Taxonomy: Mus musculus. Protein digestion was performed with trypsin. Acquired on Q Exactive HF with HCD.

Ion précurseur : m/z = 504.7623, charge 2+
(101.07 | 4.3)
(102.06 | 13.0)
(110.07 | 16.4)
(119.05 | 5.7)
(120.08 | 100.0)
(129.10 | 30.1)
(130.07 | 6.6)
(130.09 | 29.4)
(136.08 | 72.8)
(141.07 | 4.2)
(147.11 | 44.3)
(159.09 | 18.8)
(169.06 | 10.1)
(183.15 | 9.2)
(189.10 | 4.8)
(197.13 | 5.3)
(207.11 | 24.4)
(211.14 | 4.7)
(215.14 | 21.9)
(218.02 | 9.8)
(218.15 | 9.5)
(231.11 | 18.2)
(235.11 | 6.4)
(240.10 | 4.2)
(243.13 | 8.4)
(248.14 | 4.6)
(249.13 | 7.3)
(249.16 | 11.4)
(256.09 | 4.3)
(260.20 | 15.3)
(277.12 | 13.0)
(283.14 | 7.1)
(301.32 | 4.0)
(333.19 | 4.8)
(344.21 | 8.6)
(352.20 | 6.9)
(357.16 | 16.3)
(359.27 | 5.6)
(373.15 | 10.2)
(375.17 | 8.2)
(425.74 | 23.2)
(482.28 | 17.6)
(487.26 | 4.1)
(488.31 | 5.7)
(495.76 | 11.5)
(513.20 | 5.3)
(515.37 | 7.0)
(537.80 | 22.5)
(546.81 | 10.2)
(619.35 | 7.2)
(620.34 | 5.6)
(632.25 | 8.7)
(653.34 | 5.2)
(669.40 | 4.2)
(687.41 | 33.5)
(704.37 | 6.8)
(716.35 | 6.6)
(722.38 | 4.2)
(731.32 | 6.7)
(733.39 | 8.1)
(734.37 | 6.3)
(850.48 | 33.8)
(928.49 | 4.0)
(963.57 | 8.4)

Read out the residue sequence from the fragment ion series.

The precursor ion at m/z 504.7623 carries charge 2+, so its neutral mass is 1007.510 Da.

Reading the y ions from the C-terminus, with water plus a proton (19.018) as the start:
y1 147.11: +128.09 = K
y2 260.20: +113.09 = L/I
y3 359.27: +99.07 = V
y4 488.31: +129.04 = E
y5 619.35: +131.04 = M
y6 733.39: +114.04 = N
From the last y ion to the whole peptide (MH+): 275.13 = a gap that may be F + Q, or K + M(+15.99) (this step gives no order)

Partial sequence: <275.13>NMEVLK. Mass does not tell L from I, so L stands for either.

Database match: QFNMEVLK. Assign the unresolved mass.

QF accounts for the 275.13 gap (calc. 275.127).
The peptide's calculated mass is 1007.511 Da.

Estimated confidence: 0.99
Peak labels: y1 = 147.11 | y2 = 260.20 | y3 = 359.27 | y4 = 488.31 | y5 = 619.35 | y6 = 733.39 | y1-H2O = 129.10 | y1-NH3 = 130.09 | b3-NH3 = 373.15 | b5-H2O = 632.25 | b6-H2O = 731.32 | a1 = 101.07 | a2 = 248.14 | prec-H2O(2+) = 495.76 | imm. E = 102.06 | imm. F = 120.08
Another precursor seems to contribute: EGSFELYGDRVLK [z=3] - y4 = 515.37 | y6 = 687.41 | y7 = 850.48 | y8 = 963.57